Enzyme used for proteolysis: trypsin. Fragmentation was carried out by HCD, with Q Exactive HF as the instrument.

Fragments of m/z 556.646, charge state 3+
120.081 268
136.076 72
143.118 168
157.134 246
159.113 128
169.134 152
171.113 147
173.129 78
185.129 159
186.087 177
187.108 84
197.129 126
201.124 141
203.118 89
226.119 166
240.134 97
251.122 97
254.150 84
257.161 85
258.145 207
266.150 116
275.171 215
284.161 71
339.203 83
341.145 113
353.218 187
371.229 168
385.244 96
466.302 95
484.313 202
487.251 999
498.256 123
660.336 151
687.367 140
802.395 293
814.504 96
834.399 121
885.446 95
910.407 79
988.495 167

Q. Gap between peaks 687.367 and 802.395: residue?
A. The gap comes to 115.028. The residue that fits is aspartate (D), residue mass 115.027.

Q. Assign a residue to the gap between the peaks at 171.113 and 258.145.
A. It works out to 87.032, which fits serine (S) (residue mass 87.032).

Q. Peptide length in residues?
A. The peptide has 16 residues.

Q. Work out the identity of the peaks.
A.
y2 +QK: 275.171
y4 +PD: 487.251
y6 +SI: 687.367
y7 +D: 802.395
y9 +SV: 988.495
b2 +VA: 171.113
b3 +S: 258.145
b4 +I: 371.229
b5 +I: 484.313
y2-H2O: 257.161
b3-H2O: 240.134
b4-H2O: 353.218
b5-H2O: 466.302
a2: 143.118
int(VS-CO): 159.113
int(PV-CO): 169.134
int(SI-CO): 173.129
int(VS): 187.108
int(PV): 197.129
int(SI): 201.124
int(PVS-H2O): 266.150
int(PVS): 284.161
int(PDQ): 341.145
int(ASII): 385.244
int(PVSVD): 498.256

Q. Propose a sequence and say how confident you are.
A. VASIIPVSVDSIPDQK
Confidence: 0.99
Alternatives: none